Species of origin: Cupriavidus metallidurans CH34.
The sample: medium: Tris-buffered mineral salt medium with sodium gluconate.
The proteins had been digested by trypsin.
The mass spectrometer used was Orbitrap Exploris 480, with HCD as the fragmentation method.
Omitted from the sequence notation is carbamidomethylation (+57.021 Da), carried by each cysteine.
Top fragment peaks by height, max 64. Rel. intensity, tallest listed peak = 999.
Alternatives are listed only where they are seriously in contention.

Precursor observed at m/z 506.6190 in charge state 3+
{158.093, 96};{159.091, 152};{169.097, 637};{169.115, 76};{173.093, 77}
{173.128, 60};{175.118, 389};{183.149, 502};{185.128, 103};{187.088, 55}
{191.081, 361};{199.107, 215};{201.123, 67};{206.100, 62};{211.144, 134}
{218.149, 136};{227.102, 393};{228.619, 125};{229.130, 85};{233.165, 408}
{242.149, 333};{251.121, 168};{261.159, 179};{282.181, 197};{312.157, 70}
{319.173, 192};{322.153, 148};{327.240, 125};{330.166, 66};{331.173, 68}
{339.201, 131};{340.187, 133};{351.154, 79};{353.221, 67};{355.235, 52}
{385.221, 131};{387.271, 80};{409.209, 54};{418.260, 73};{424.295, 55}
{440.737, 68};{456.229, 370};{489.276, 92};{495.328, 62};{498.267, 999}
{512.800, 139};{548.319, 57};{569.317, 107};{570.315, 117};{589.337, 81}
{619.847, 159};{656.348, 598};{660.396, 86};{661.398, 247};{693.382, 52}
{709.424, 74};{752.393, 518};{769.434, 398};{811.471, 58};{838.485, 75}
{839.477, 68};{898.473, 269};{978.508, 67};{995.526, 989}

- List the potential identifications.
  1. APIAGIPEISIHGSR - 0.99

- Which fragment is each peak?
  y1 = 175.118, y3 = 319.173, y4 = 456.229, y4++ = 228.619, y5 = 569.317, y6 = 656.348, y7 = 769.434, y7++ = 385.221, y8 = 898.473, y9 = 995.526, y9++ = 498.267, b2 = 169.097, b3 = 282.181, b4 = 353.221, y1-NH3 = 158.093, y8-H2O++ = 440.737, y9-NH3 = 978.508, b13-H2O++ = 619.847, int(IS-CO) = 173.128, int(PI-CO) = 183.149, int(IA) = 185.128, int(PE-CO) = 199.107, int(IS) = 201.123, int(PI) = 211.144, int(PE) = 227.102, int(IAG) = 242.149, int(EIS-H2O) = 312.157, int(EIS) = 330.166, int(PIAG) = 339.201, int(IPE) = 340.187, int(IAGI) = 355.235

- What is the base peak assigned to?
  m/z 498.267 = y9++; the last 9 residues (PEISIHGSR), charge 2+.

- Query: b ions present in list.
  b2, b3 and b4.

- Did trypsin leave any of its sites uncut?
  None.

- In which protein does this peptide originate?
  Uncharacterized protein (Rmet_5484, Q1LBY3), residues 115 to 129.